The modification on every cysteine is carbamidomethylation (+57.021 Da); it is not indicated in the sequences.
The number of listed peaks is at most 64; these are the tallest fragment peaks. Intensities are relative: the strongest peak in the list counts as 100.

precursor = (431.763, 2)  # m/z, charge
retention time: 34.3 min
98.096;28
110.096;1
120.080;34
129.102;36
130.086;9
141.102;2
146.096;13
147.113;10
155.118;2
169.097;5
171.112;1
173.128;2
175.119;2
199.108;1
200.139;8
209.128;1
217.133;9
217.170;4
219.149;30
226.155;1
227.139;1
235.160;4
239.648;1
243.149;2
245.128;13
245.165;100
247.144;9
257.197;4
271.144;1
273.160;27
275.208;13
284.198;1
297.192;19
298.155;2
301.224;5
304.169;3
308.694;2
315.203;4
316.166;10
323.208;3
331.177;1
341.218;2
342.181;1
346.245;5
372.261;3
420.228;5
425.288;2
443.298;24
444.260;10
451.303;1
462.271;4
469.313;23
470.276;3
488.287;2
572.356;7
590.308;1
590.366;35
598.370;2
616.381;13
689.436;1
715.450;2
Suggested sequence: [+26.0157]-FVFPAKK [60%]
Fragment assignments: a2 (245.165) | y1-H2O (129.102) | y5 (590.366) | imm(F) (120.080) | internal VF-CO (219.149) | b2 (273.160) | y4 (443.298) | internal PAK (297.192) | a1 (146.096) | y2 (275.208) | internal FP (245.128) | internal FPAK (444.260) | y1 (147.113) | internal FPA (316.166) | internal VF (247.144) | y1-NH3 (130.086) | internal FP-CO (217.133) | internal AK (200.139) | internal PA (169.097) | y3 (346.245) | b3 (420.228) | y2-H2O (257.197) | y4-H2O (425.288) | internal PA-CO (141.102) | y6 (689.436)

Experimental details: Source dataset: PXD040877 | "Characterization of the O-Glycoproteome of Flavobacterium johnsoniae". Material from Flavobacterium johnsoniae UW101 was analysed. The sample: strain: UW101; extract: SDS-PAGE gel bands, trypsin digest. Proteins were proteolysed with trypsin. Recorded on Orbitrap Fusion Lumos.